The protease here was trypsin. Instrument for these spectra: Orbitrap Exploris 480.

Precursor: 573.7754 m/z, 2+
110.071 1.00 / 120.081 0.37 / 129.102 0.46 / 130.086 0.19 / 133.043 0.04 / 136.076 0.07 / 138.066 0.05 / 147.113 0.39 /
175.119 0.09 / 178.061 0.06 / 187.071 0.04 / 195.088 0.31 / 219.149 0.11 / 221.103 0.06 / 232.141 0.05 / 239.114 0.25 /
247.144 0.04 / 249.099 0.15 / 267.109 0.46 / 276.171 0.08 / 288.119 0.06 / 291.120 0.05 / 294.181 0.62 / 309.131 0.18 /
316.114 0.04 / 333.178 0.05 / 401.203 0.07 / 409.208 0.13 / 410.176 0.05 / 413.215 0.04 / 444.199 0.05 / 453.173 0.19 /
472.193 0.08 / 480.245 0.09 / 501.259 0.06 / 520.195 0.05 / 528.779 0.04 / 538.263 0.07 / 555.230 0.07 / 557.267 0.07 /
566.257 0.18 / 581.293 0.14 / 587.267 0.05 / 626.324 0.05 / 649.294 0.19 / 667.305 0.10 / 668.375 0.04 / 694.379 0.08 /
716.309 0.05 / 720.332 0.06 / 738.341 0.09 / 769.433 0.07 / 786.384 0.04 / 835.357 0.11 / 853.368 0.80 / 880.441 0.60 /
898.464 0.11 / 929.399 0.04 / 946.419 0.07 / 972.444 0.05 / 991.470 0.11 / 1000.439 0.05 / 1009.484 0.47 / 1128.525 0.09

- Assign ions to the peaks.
  - 147.11: y1 +K
- 294.18: y2 +F
- 409.21: y3 +D
- 480.25: y4 +A
- 581.29: y5 +T
- 694.38: y6 +L
- 880.44: y8 +GE
- 1009.48: y9 +E
- 267.11: b2 +HE
- 453.17: b4 +GE
- 566.26: b5 +L
- 667.31: b6 +T
- 738.34: b7 +A
- 853.37: b8 +D
- 1000.44: b9 +F
- 129.10: y1-H2O
- 130.09: y1-NH3
- 276.17: y2-H2O
- 991.47: y9-H2O
- 249.10: b2-H2O
- 649.29: b6-H2O
- 720.33: b7-H2O
- 835.36: b8-H2O
- 239.11: a2
- 538.26: a5
- 972.44: a9
- 187.07: internal-EG
- 288.12: internal-TAD
- 316.11: internal-EGE
- 401.20: internal-GELT
- 110.07: imm H
- 120.08: imm F

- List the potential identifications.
  1. HEGELTADFK (prob. 0.99)

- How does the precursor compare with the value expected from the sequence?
  The error is +0.8 ppm relative to the theoretical m/z of 573.7749.

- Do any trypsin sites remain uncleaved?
  Zero missed sites.

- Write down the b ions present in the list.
  b2, b4, b5, b6, b7, b8 and b9.